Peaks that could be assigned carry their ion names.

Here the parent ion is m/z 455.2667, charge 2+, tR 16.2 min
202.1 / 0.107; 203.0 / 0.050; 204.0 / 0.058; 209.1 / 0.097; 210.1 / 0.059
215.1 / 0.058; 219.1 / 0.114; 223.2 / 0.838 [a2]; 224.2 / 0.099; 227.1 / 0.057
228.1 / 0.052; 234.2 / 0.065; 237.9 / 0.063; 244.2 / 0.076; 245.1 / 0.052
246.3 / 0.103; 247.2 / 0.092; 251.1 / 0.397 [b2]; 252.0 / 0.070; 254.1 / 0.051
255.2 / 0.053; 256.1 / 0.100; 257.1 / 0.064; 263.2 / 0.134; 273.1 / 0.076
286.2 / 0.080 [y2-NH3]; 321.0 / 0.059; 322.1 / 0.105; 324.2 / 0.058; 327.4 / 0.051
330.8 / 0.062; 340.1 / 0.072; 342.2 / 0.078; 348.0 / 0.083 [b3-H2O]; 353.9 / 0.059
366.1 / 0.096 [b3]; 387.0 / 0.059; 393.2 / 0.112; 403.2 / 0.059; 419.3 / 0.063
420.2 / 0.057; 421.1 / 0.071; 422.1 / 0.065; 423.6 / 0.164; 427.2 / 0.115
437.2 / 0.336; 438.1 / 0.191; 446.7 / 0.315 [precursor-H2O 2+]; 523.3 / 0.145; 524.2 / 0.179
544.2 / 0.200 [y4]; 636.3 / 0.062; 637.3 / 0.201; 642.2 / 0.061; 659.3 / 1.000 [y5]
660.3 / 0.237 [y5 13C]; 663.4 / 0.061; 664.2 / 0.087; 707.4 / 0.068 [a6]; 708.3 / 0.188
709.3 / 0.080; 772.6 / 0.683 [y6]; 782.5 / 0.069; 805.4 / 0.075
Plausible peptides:
- HIDQIKR 80%
Precursor neutral mass: 908.519 Da

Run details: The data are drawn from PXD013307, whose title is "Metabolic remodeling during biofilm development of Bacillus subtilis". Sample from Bacillus subtilis subsp. subtilis NCIB 3610 = ATCC 6051 = DSM 10. Sample conditions: strain: NCIB 3610; material: pellicle biofilm cells; time: 28 h. Digested with trypsin. The fragments were produced by HCD. Low-resolution MS/MS; allow 0.5 m/z on fragment masses.